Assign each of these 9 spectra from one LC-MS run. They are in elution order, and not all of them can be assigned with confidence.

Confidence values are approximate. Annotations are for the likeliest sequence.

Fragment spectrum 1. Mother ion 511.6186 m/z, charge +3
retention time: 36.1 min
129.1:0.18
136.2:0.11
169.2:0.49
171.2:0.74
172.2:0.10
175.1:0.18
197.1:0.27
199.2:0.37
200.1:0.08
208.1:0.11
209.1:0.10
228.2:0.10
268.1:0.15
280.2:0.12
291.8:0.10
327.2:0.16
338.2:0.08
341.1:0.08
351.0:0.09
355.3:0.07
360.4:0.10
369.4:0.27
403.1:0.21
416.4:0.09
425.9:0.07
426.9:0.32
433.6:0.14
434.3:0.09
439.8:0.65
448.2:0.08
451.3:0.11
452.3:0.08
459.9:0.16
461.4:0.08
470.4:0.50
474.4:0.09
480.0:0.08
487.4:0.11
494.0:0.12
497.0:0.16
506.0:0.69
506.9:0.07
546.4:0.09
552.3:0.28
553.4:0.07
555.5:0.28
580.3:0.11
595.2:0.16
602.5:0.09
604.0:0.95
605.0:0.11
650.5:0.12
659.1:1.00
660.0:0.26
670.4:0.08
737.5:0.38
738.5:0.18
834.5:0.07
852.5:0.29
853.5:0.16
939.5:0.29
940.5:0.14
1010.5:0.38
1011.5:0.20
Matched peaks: 175.1 is y1, 338.2 is y2, 451.3 is y3, 552.3 is y4, 737.5 is y6, 369.4 is y6^2, 852.5 is y7, 426.9 is y7^2, 939.5 is y8, 470.4 is y8^2, 1010.5 is y9, 555.5 is y10^2, 604.0 is y11^2, 199.2 is b2, 327.2 is b3, 834.5 is y7-H2O, 497.0 is y9-H2O^2, 171.2 is a2, 136.2 is immonium Y, 553.4 is y4 isotope, 738.5 is y6 isotope, 940.5 is y8 isotope, 1011.5 is y9 isotope
Top hit: VVQPVASN(deam)GKTLYR
Posterior probability: 0.98
Molecular formula: C68H113N19O21 | Share of listed intensity explained: 48% | Residues whose order the peaks leave open: G9-K10

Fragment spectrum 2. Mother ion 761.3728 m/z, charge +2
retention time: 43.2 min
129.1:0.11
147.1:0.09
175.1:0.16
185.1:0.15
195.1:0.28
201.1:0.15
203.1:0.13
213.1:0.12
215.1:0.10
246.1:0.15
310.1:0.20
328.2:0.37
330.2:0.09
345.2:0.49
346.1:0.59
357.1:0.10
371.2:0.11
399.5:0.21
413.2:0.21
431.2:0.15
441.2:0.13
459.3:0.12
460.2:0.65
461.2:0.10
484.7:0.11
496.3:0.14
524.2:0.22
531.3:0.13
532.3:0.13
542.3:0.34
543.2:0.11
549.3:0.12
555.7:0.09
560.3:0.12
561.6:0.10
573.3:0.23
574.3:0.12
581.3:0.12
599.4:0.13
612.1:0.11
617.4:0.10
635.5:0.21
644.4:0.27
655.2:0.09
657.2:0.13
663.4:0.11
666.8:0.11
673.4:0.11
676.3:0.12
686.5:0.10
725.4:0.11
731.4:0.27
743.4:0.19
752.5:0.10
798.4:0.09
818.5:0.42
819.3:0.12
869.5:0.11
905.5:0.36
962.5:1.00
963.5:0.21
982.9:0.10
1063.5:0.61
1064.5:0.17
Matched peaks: 175.1 is y1, 345.2 is y3, 460.2 is y4, 573.3 is y5, 644.4 is y6, 731.4 is y7, 818.5 is y8, 905.5 is y9, 962.5 is y10, 1063.5 is y11, 346.1 is b3, 459.3 is b4, 560.3 is b5, 617.4 is b6, 213.1 is b2-H2O, 328.2 is b3-H2O, 441.2 is b4-H2O, 542.3 is b5-H2O, 203.1 is a2, 431.2 is a4, 676.3 is a7, 532.3 is y11^2 or a5, 752.5 is precursor-H2O^2, 461.2 is y4 isotope, 543.2 is b5-H2O isotope, 574.3 is y5 isotope, 819.3 is y8 isotope, 963.5 is y10 isotope, 1064.5 is y11 isotope
Top hit: ETDLTGSSSAIN(deam)GIR
Posterior probability: 0.99
Molecular formula: C61H104N18O27 | Share of listed intensity explained: 62% | Residues whose order the peaks leave open: E1-D3, G13-I14

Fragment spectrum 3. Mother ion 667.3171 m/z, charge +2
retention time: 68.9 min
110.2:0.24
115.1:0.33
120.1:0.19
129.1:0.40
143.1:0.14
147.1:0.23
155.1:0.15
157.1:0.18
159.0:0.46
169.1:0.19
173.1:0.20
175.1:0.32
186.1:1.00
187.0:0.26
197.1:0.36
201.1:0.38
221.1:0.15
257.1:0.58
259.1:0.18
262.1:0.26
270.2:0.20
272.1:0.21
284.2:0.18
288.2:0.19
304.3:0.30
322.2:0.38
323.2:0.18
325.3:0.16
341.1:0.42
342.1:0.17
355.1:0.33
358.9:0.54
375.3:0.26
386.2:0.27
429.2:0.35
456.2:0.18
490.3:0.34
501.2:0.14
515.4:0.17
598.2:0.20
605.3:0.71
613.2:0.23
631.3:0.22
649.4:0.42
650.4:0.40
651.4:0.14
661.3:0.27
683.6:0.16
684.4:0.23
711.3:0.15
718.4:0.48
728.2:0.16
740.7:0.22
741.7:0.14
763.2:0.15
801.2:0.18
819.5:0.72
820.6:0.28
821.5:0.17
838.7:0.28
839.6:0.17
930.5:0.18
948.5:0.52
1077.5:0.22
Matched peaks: 175.1 is y1, 262.1 is y2, 375.3 is y3, 490.3 is y4, 605.3 is y5, 718.4 is y6, 819.5 is y7, 948.5 is y8, 1077.5 is y9, 115.1 is b1, 186.1 is b2, 257.1 is b3, 386.2 is b4, 515.4 is b5, 157.1 is y1-H2O, 930.5 is y8-H2O, 598.2 is b6-H2O, 711.3 is b7-H2O, 820.6 is y7 isotope
Top hit: (carb)-AAAEETIDDLSR
Posterior probability: 0.90
Molecular formula: C53H88N16O24 | Share of listed intensity explained: 39% | Residues whose order the peaks leave open: none

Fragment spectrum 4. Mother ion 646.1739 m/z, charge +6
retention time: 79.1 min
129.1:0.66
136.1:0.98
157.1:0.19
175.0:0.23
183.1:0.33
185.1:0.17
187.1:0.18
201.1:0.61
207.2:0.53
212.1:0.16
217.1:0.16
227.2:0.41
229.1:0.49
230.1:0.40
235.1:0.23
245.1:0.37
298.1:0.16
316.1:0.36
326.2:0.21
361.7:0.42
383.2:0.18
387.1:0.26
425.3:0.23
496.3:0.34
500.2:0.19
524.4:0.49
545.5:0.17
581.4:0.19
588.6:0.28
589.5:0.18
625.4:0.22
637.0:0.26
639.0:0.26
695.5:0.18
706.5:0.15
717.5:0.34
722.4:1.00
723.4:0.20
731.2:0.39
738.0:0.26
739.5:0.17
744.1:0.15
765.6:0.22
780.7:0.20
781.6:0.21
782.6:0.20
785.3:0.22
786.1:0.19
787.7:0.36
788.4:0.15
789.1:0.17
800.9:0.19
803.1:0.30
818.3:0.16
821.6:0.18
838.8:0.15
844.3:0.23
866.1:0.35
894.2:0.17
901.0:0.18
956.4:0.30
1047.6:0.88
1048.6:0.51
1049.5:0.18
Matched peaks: 175.0 is y1, 425.3 is y3, 496.3 is y4, 625.4 is y5, 722.4 is y6, 361.7 is y6^2, 821.6 is y7, 1047.6 is y9, 524.4 is y9^2, 695.5 is y12^2, 731.2 is y13^2, 787.7 is y14^2, 844.3 is y15^2, 956.4 is y26^3, 229.1 is b2, 500.2 is b5, 201.1 is a2, 157.1 is y1-H2O or y2^2, 588.6 is y10^2 or b12^2, 639.0 is y11^2 or b13^2, 866.1 is y23^3 or b25^3, 136.1 is immonium Y, 723.4 is y6 isotope, 1048.6 is y9 isotope
Top hit: LDEAAYAGTLGLTHDQKGNNDILALTKPEVPEAIHR selected as M+1
Posterior probability: 0.98
Molecular formula: C169H272N48O56 | Share of listed intensity explained: 50% | Residues whose order the peaks leave open: L1-D2, E3-A5, Y6-L10, G11-D21, L25-K27, P28-E29, I34-H35

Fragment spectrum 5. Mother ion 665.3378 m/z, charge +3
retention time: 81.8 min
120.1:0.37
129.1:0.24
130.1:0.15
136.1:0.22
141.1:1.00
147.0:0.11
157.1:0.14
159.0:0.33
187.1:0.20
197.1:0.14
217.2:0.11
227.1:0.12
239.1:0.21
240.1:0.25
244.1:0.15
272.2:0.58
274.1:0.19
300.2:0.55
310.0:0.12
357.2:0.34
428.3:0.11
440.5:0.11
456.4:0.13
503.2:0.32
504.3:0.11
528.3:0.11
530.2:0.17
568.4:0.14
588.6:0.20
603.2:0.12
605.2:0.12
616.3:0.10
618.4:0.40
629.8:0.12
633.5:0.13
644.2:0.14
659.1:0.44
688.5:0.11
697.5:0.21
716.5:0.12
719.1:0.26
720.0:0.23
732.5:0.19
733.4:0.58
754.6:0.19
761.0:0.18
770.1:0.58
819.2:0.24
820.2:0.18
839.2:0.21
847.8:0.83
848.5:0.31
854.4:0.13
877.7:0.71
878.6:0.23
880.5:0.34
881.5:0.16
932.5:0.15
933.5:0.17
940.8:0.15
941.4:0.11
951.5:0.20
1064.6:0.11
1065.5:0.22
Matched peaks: 147.0 is y1, 503.2 is y4, 618.4 is y5, 733.4 is y6, 880.5 is y7, 951.5 is y8, 1065.5 is y9, 633.5 is y11^2, 770.1 is y14^2, 847.8 is y16^2, 300.2 is b2, 357.2 is b3, 129.1 is y1-H2O, 272.2 is a2, 428.3 is a4, 456.4 is b4 or b9-H2O^2, 120.1 is immonium F, 159.0 is immonium W, 504.3 is y4 isotope, 881.5 is y7 isotope
Top hit: IWGVTGDSLNAFN(deam)DSLRK
Posterior probability: 0.98
Molecular formula: C88H136N24O29 | Share of listed intensity explained: 43% | Residues whose order the peaks leave open: I1-W2, T5-D7, S8-L9, S15-R17

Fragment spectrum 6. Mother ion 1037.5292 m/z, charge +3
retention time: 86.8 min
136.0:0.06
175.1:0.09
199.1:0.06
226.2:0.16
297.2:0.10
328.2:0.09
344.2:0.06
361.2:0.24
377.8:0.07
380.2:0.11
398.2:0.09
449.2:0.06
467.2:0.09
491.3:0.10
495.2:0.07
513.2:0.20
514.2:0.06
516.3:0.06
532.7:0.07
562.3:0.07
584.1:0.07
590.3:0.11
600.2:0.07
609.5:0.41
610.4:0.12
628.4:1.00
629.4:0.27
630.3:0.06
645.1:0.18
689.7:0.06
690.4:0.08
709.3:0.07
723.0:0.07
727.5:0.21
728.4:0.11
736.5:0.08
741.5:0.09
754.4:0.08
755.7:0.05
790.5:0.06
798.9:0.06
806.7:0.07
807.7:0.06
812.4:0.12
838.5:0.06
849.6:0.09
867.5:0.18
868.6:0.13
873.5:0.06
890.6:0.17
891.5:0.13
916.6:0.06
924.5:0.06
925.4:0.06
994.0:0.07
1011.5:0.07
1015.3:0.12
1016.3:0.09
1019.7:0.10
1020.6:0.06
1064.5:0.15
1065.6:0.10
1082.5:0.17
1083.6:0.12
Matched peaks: 175.1 is y1, 361.2 is y3, 628.4 is y6, 727.5 is y7, 890.6 is y8, 1019.7 is y9, 609.5 is y11^2, 645.1 is y12^2, 1015.3 is y19^2, 467.2 is b4, 754.4 is b7, 377.8 is b7^2, 867.5 is b8, 924.5 is b9, 1011.5 is b10, 1082.5 is b11, 590.3 is b12^2, 344.2 is y3-NH3, 873.5 is y8-NH3, 449.2 is b4-H2O, 1064.5 is b11-H2O, 838.5 is b17-H2O^2, 136.0 is immonium Y, 629.4 is y6 isotope, 728.4 is y7 isotope, 868.6 is b8 isotope, 1020.6 is y9 isotope, 1065.6 is b11-H2O isotope, 1083.6 is b11 isotope
Top hit: HETVSSLLGSAPQATDVEAPTEYVPAVSVR
Posterior probability: 0.99
Molecular formula: C135H216N36O48 | Share of listed intensity explained: 61% | Residues whose order the peaks leave open: H1-V4, S5-L7, Q13-E18, P20-T21, P25-V27, S28-V29

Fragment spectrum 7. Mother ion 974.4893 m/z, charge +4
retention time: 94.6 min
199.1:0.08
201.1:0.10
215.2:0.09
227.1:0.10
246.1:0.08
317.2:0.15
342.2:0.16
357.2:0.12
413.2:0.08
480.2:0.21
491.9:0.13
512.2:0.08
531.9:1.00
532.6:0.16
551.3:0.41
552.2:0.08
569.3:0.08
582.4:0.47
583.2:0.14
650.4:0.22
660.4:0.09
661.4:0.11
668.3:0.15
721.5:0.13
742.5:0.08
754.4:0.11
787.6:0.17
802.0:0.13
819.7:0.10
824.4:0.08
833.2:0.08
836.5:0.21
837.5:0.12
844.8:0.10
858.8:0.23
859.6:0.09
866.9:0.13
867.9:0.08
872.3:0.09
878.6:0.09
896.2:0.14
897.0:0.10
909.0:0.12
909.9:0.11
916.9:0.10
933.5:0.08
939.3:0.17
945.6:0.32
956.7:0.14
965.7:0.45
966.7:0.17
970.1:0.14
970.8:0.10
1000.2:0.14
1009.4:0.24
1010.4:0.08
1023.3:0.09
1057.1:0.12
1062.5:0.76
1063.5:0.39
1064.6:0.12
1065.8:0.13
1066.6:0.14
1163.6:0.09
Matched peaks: 246.1 is y2, 317.2 is y3, 480.2 is y4, 551.3 is y5, 650.4 is y6, 721.5 is y7, 836.5 is y8, 1062.5 is y10, 531.9 is y10^2, 1163.6 is y11, 582.4 is y11^2, 215.2 is b2, 413.2 is b4, 569.3 is b5, 668.3 is b6, 909.0 is b16^2, 965.7 is b17^2, 945.6 is b26^3, 1000.2 is b18-H2O^2, 970.1 is precursor-H2O^4, 552.2 is y5 isotope, 837.5 is y8 isotope, 1063.5 is y10 isotope
Top hit: VDPTRVGQDLDYDKLTLSVETD(me)GTVTPEDAVAYAAR
Posterior probability: 0.40
Next best: VDPTRVGQDLDYDKLTLSVE(me)TDGTVTPEDAVAYAAR 0.30; VDPTRVGQD(me)LDYDKLTLSVETDGTVTPEDAVAYAAR 0.10
Too few site-determining ions to place the modification firmly.

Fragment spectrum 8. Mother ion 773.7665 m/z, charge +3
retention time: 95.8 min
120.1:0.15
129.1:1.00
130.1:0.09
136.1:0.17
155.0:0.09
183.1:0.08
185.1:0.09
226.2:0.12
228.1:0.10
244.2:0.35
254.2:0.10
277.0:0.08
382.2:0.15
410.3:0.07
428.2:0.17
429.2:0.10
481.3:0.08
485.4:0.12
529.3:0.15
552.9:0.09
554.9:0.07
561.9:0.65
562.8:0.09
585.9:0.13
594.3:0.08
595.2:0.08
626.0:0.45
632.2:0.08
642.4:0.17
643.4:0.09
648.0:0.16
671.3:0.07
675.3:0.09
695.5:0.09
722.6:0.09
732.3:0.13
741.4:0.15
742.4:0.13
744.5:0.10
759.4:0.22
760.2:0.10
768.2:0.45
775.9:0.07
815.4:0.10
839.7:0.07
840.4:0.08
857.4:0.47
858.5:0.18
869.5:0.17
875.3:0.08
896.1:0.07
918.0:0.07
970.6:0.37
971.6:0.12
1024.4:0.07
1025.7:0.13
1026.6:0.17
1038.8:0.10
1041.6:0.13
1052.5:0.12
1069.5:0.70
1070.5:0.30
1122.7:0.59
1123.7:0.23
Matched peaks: 244.2 is y2, 428.2 is y4, 529.3 is y5, 642.4 is y6, 741.4 is y7, 869.5 is y8, 1025.7 is y10, 1122.7 is y11, 561.9 is y11^2, 626.0 is y12^2, 675.3 is y13^2, 732.3 is y14^2, 918.0 is y17^2, 671.3 is b5, 857.4 is b7, 970.6 is b8, 1069.5 is b9, 648.0 is b11^2, 839.7 is b15^2, 896.1 is b16^2, 1038.8 is b19^2, 129.1 is y1-H2O, 226.2 is y2-H2O, 410.3 is y4-H2O, 552.9 is y11-H2O^2, 840.4 is b7-NH3, 1052.5 is b9-NH3, 1041.6 is a9, 643.4 is y6 isotope, 858.5 is b7 isotope, 971.6 is b8 isotope, 1070.5 is b9 isotope, 1123.7 is y11 isotope
Top hit: (carb)-GIRDWADLVKPGVQVITPSPK
Posterior probability: 0.50

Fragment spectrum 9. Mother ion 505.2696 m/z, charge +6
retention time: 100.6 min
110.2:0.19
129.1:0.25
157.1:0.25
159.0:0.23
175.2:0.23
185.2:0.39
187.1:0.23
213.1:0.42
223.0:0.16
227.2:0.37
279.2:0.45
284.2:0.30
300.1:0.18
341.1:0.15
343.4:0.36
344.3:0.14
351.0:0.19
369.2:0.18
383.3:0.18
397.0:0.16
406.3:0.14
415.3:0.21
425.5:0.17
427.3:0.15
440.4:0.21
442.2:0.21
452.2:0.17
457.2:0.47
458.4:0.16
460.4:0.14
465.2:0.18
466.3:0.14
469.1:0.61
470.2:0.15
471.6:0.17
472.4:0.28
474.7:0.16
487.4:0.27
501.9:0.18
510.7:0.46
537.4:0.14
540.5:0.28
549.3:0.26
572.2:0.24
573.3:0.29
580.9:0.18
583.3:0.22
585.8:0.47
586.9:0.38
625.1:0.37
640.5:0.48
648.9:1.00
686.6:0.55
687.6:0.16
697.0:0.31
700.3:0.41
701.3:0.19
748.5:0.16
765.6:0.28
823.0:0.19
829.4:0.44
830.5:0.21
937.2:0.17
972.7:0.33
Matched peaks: 175.2 is y1, 343.4 is y3, 457.2 is y4, 572.2 is y5, 700.3 is y6, 351.0 is y6^2, 829.4 is y7, 415.3 is y7^2, 540.5 is y9^2, 640.5 is y11^2, 697.0 is y12^2, 510.7 is y13^3, 823.0 is y14^2, 549.3 is y14^3, 937.2 is y16^2, 625.1 is y16^3, 972.7 is y17^2, 648.9 is y17^3, 472.4 is b4, 583.3 is b16^3, 157.1 is y1-H2O, 440.4 is y4-NH3, 686.6 is b6 or y18^3, 765.6 is y13^2 or b7-H2O, 110.2 is immonium H, 458.4 is y4 isotope, 701.3 is y6 isotope, 830.5 is y7 isotope
Top hit: MKVILTPDALADLDHIAEHIEKDNPAR selected as M+1
Posterior probability: 0.99
Molecular formula: C132H217N37O42S | Share of listed intensity explained: 51% | Residues whose order the peaks leave open: M1-I4, L5-L10, D12-L13, A17-E18, H19-I20, P25-A26

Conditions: The study covers Rhizobium sp. Leaf68 and Sphingomonas sp. Leaf257. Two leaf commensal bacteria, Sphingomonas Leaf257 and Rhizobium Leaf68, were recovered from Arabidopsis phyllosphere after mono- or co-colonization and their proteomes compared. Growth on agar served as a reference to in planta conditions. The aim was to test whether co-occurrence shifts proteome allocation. For digestion, trypsin was used. Instrument: Orbitrap Fusion (fragmentation by HCD). Fragment masses are of low resolution, good to about 0.5 m/z.